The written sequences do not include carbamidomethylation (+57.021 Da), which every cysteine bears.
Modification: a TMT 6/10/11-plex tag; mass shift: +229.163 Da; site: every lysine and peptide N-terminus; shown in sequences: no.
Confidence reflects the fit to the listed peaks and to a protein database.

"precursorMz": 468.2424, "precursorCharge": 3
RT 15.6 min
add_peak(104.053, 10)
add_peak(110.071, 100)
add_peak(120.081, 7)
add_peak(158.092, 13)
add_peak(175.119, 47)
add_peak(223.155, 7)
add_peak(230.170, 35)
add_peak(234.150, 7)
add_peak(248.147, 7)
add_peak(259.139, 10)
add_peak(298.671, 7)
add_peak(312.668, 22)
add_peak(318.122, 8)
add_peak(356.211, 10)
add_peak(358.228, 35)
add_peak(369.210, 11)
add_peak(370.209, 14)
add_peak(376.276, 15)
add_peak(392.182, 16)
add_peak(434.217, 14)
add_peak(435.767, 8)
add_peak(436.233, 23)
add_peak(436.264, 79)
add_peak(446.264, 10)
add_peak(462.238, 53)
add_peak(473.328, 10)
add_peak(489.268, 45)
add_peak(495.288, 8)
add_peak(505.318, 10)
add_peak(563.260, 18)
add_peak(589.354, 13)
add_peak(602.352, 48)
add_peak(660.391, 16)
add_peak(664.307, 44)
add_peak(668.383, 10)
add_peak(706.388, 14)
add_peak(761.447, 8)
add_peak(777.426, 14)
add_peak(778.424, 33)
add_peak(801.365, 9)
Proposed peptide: QMLHTEVCR [very high]
Formula: C55[13C]4H100N17[15N]O17S2
From protein: Acetyl-coenzyme A synthetase (acs, A0ABX6NI47)
Protein's organism: Oceanidesulfovibrio marinus
Observed mass: 1401.705 Da
Order taken from the database: V7-C8
Labelled peaks: 104.053 = M immonium; 110.071 = H immonium; 158.092 = y1-NH3; 175.119 = y1; 230.170 = cleaved tag; 318.122 = y2-NH3; 358.228 = b1; 370.209 = b4++; 392.182 = y6-H2O++; 434.217 = y3; 462.238 = parent-H2O+++; 489.268 = b2; 563.260 = y4; 602.352 = b3; 664.307 = y5; 801.365 = y6

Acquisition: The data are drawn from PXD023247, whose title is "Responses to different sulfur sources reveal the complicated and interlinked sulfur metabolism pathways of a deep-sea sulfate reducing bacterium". Taxon: Oceanidesulfovibrio marinus. Sample conditions: run type: fraction series; strain: CS1; material: cells. Proteins were cut into peptides with trypsin. Fragment spectra were generated by HCD and measured on Q Exactive Plus.